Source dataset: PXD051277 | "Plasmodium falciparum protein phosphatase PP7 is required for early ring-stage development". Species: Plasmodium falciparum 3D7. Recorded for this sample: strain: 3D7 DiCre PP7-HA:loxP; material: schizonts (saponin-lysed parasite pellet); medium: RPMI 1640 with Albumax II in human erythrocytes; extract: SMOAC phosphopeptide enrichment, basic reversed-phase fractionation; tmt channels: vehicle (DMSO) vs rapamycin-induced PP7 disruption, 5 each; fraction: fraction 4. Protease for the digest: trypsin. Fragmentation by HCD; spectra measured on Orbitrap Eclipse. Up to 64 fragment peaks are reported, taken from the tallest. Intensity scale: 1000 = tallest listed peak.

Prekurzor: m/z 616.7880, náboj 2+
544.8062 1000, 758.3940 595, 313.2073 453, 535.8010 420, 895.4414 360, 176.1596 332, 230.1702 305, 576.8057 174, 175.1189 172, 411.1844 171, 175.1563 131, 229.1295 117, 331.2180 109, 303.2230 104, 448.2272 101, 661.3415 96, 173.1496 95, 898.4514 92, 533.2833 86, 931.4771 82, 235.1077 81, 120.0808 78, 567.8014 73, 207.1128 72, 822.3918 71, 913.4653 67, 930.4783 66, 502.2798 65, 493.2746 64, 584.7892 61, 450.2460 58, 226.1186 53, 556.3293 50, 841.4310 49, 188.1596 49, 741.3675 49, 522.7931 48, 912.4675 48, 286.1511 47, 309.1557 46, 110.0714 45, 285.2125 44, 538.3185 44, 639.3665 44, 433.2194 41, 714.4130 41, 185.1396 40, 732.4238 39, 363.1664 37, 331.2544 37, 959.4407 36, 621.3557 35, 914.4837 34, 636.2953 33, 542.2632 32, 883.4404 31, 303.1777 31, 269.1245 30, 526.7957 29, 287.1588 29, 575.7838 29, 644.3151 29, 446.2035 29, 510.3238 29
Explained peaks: 175.12 y1 +R, 303.18 y2 +Q, 450.25 y3 +F, 822.39 y6 +PQM(+15.99), 411.18 b1 +(+229.16)-T(+79.97), 636.30 b3 +PQ, 286.15 y2-NH3, 433.22 y3-NH3, 533.28 y4-CH4SO, 661.34 y5-CH4SO, 758.39 y6-CH4SO, 538.32 b3-H3PO4, 567.80 precursor-H3PO4^2, 584.79 precursor-CH4SO^2, 120.08 immonium F, 230.17 whole tag
Peptide: (+229.16)-T(+79.97)PQM(+15.99)FQR (90%)
Formula: C47[13C]4H83N13[15N]O17PS
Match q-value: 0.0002
Source protein: Inner membrane complex protein 1g, putative (PF3D7_0525800, Q8I3K7)
Location: 287-293
Neutral mass: 1231.561 Da
Order not fixed by the main ion series: P2-Q3